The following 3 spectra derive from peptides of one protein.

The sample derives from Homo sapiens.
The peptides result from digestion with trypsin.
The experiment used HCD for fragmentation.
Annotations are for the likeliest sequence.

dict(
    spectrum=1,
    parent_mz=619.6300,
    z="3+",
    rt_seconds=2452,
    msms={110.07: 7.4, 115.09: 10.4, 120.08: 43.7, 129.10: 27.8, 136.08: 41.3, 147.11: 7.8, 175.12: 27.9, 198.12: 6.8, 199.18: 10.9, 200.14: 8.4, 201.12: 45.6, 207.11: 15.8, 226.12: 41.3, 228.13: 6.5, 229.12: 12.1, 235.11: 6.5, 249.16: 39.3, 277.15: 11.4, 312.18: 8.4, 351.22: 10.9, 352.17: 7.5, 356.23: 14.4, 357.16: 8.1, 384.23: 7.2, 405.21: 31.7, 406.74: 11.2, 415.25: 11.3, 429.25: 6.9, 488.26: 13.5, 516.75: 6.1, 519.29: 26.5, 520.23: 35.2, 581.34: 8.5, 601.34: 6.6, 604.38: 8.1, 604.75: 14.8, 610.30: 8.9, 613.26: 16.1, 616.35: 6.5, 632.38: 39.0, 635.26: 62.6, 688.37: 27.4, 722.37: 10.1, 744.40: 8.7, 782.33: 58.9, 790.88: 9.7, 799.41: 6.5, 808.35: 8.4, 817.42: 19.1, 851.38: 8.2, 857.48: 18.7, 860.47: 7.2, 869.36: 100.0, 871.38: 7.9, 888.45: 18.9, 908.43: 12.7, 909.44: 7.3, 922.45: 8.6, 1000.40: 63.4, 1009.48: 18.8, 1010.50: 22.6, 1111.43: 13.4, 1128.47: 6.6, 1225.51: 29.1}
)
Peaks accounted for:
175.12: y1
405.21: y3
520.23: y4
635.26: y5
782.33: y6
869.36: y7
1000.40: y8
1225.51: y10
613.26: y10^2
277.15: b2
519.29: b4
632.38: b5
857.48: b7
429.25: b7^2
1111.43: y9-17
249.16: a2
604.38: a5
198.12: int. PQ-28
200.14: int. NI-28
207.11: int. SF-28
226.12: int. PQ
228.13: int. NI
235.11: int. SF
356.23: int. KNI
357.16: int. PQM
120.08: imm. F
136.08: imm. Y
Candidate peptides:
- LYKNIPQMSFDDTER, probability 99%

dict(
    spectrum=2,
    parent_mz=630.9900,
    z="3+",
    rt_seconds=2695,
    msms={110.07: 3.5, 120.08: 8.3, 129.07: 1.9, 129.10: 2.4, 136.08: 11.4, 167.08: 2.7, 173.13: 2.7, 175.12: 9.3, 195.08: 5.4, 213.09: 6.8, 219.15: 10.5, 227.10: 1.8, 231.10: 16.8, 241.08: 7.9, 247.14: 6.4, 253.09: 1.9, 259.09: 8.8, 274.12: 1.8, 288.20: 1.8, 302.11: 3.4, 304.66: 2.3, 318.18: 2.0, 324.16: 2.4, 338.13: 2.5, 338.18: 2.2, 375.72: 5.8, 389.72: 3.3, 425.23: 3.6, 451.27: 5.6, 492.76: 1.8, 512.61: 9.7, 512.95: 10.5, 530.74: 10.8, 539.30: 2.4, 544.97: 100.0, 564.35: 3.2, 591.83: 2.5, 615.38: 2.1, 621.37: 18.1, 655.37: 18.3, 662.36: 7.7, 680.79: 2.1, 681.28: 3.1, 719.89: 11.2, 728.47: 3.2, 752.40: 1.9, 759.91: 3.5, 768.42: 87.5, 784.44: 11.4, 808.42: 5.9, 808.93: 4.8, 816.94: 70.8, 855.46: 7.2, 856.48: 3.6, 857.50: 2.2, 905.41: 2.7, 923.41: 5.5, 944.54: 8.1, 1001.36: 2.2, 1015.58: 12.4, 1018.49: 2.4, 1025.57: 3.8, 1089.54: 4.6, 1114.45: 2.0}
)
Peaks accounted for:
175.12: y1
288.20: y2
451.27: y3
564.35: y4
621.37: y5
784.44: y6
855.46: y7
1025.57: y9
655.37: y11^2
719.89: y12^2
768.42: y13^2
512.61: y13^3
816.94: y14^2
544.97: y14^3
259.09: b2
923.41: b8
759.91: y13-17^2
241.08: b2-18
338.13: b3-18
905.41: b8-18
1018.49: b9-18
1089.54: b10-18
231.10: a2
227.10: int. EP
324.16: int. EPP
136.08: imm. Y
512.95: y13^3+i
Candidate peptides:
- EEPPEQRGLAYGLYLR, probability 90%

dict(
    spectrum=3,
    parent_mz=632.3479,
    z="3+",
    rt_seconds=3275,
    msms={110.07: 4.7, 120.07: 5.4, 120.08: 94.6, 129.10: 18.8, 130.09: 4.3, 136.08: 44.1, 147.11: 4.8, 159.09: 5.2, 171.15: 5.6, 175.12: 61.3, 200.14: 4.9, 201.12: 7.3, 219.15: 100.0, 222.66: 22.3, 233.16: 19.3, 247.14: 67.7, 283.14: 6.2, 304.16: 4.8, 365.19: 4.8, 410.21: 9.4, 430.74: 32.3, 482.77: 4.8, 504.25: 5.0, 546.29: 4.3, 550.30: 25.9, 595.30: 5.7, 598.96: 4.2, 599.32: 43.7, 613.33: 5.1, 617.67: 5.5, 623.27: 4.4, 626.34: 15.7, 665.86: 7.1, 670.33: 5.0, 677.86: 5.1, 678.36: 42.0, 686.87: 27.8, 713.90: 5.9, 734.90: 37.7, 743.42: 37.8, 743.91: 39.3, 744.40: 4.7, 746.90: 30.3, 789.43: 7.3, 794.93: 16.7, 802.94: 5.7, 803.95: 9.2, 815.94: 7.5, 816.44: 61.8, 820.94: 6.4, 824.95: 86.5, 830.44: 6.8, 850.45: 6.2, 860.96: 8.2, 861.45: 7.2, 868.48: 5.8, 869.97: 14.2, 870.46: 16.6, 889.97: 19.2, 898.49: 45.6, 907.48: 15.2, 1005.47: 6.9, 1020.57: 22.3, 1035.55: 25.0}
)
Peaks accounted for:
175.12: y1
222.66: y3^2
430.74: y6^2
686.87: y11^2
743.42: y12^2
824.95: y13^2
550.30: y13^3
898.49: y14^2
599.32: y14^3
247.14: b2
410.21: b3
1035.55: b9
860.96: b14^2
677.86: y11-18^2
678.36: y11-17^2
734.90: y12-17^2
815.94: y13-18^2
816.44: y13-17^2
889.97: y14-17^2
219.15: a2
626.34: p-18^3
120.08: imm. F
136.08: imm. Y
159.09: imm. W
Candidate peptides:
- VFYIGLRGEWTELRR, probability 99%

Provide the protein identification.
PITH domain-containing protein 1 (PITHD1, Q9GZP4).

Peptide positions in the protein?
EEPPEQRGLAYGLYLR (19-34), LYKNIPQMSFDDTER (107-121), VFYIGLRGEWTELRR (167-181).

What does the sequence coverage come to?
22% (46 of 211 residues).